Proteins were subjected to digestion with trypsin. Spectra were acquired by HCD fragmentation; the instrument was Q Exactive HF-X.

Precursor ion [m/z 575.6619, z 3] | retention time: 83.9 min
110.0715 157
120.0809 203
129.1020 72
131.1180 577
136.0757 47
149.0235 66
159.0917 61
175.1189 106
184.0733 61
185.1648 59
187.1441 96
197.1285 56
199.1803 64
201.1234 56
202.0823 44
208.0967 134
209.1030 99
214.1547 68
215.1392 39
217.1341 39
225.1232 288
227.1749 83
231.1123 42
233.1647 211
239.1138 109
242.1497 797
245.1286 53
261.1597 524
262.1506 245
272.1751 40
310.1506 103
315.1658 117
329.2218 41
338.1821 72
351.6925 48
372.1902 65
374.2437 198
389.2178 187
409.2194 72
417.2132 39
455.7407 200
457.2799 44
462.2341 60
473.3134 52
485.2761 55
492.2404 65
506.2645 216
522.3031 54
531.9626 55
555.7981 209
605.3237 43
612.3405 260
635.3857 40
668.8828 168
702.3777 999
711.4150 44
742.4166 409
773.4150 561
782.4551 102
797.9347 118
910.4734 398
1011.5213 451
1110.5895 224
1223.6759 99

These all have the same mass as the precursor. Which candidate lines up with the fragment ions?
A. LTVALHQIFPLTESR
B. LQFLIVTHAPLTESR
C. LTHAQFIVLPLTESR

Which one? B, LQFLIVTHAPLTESR. b and y ions matched in the spectrum: 8 for A, 19 for B and 7 for C.

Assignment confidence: firm
Peak identities: imm(H) (110.0715), imm(F) (120.0809), y1+ (175.1189), int. LT-CO (187.1441), int. LT-H2O (197.1285), int. LI-CO (199.1803), int. VT (201.1234), int. HA (209.1030), a2+ (214.1547), int. LT (215.1392), b2-NH3+ (225.1232), int. LI (227.1749), int. FL-CO (233.1647), int. TH (239.1138), b2+ (242.1497), int. FL (261.1597), y2+ (262.1506), int. THA (310.1506), int. VTH (338.1821), y6++ (351.6925), b3-NH3+ (372.1902), int. FLI (374.2437), b3+ (389.2178), int. VTHA (409.2194), y8++ (455.7407), int. FLIV (473.3134), b4-NH3+ (485.2761), y4+ (492.2404), y9++ (506.2645), y10++ (555.7981), y5+ (605.3237), y11++ (612.3405), y12++ (668.8828), y6+ (702.3777), y13++ (742.4166), y7+ (773.4150), y14-NH3++ (797.9347), y8+ (910.4734), y9+ (1011.5213), y10+ (1110.5895), y11+ (1223.6759)